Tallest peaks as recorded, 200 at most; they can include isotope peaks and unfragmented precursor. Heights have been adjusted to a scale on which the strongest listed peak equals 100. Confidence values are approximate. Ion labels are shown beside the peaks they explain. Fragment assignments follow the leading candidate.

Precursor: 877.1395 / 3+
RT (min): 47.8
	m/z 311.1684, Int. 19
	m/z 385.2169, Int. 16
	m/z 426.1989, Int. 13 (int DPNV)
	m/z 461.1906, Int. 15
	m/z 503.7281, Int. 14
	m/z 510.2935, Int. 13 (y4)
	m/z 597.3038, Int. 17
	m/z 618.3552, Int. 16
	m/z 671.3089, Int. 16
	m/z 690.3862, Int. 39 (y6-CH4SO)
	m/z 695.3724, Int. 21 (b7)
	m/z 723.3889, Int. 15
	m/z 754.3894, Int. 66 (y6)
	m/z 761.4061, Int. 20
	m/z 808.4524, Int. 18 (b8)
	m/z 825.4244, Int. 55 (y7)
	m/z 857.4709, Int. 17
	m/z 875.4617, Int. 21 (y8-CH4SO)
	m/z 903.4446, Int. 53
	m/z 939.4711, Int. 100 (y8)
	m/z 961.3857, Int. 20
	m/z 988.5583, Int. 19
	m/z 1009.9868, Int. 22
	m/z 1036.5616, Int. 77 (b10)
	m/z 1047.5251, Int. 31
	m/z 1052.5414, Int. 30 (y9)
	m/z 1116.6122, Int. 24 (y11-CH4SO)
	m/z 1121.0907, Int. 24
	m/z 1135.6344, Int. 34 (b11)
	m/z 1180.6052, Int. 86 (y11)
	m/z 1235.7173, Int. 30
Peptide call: VGLDPNVLVEVVSQGAINAPM[+15.9949]YSLK 90%
PTMs: oxidation on M21
Molecular formula: C117H193N29O37S
Calculated mass: 2628.3833 Da
Bond coverage: 10 of 24
Residues whose order the peaks leave open: V1-V7, V9-E10, V12-Q14, G15-A16, P20-M21, Y22-K25

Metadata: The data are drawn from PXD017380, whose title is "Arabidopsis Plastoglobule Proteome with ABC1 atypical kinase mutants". The sample originates from Arabidopsis thaliana. Proteolysis: trypsin. The measurements were made on Q Exactive.